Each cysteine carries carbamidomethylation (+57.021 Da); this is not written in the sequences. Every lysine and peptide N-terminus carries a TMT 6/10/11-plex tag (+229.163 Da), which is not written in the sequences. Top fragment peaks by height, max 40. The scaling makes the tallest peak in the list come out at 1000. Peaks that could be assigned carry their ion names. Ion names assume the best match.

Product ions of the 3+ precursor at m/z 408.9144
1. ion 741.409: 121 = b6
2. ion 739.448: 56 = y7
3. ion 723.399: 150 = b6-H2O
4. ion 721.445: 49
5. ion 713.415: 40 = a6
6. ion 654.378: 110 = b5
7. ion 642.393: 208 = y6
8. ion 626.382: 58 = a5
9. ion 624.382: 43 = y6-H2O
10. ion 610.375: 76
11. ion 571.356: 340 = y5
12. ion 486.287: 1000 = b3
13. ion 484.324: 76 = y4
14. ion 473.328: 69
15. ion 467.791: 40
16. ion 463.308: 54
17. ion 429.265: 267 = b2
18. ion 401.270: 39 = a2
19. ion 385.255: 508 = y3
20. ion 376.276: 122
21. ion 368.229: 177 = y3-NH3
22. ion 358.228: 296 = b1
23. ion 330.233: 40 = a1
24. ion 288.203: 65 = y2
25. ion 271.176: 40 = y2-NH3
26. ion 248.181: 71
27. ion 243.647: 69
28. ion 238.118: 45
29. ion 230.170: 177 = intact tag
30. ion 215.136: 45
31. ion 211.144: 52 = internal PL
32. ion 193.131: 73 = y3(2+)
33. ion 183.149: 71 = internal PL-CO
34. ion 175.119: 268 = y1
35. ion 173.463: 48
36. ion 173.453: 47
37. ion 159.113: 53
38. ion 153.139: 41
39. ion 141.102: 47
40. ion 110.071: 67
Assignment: QAGPASVPLR (prob. 99%)
Mods: only the fixed ones | Calculated mass: 1223.7189 Da | Mass error: +2.0 ppm | Bonds covered: 9 of 9 | Source protein: Protein disulfide-isomerase A3 (PDIA3, P30101) | Taxon: Homo sapiens | Precursor neutral mass: 1223.721 Da | Order not fixed by the main ion series: none

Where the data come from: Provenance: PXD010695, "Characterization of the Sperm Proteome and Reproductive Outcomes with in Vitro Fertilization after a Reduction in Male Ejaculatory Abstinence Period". Taxon: Homo sapiens. Recorded for this sample: material: sperm from semen; clinical group: normal. Enzymatic digestion was performed using trypsin. Data were collected with HCD fragmentation on Orbitrap Fusion.